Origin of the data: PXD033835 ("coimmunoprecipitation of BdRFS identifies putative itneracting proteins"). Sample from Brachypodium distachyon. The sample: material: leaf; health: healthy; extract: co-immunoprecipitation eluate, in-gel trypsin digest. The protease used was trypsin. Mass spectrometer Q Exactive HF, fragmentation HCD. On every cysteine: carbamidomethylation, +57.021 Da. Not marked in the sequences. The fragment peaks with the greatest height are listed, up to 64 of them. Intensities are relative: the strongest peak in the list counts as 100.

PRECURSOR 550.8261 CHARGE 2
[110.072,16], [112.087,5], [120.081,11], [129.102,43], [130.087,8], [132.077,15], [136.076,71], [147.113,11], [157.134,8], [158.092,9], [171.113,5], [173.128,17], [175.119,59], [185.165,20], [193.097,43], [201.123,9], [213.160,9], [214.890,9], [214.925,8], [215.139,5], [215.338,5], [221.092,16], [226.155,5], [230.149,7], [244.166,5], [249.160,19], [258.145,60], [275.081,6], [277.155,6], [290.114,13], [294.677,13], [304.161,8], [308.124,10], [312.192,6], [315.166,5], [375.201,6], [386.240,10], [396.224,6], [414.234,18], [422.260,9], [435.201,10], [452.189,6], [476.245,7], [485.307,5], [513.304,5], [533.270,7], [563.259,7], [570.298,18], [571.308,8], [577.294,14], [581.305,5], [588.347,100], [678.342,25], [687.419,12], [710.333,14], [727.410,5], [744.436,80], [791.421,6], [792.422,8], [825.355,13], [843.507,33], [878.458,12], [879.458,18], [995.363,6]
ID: SGIVGVPTSKR [high, 99%]
Modifications: none
Formula: C47H85N15O15
Share of listed intensity explained: 45%
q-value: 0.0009
Peptide ends: one end was not made by the enzyme
Residues the ladder does not order: S1-I3, P7-K10
Ion assignments: {"112.09": "Imm-R-NH3", "158.09": "y1-NH3", "171.11": "GI internal", "175.12": "y1", "185.17": "IV-CO internal", "213.16": "IV internal", "230.15": "a3", "258.15": "b3", "294.68": "y5++", "386.24": "a5", "396.22": "b5-H2O", "414.23": "b5", "422.26": "y8++", "485.31": "a6", "513.30": "b6", "588.35": "y5", "687.42": "y6", "727.41": "y7-NH3", "744.44": "y7", "843.51": "y8"}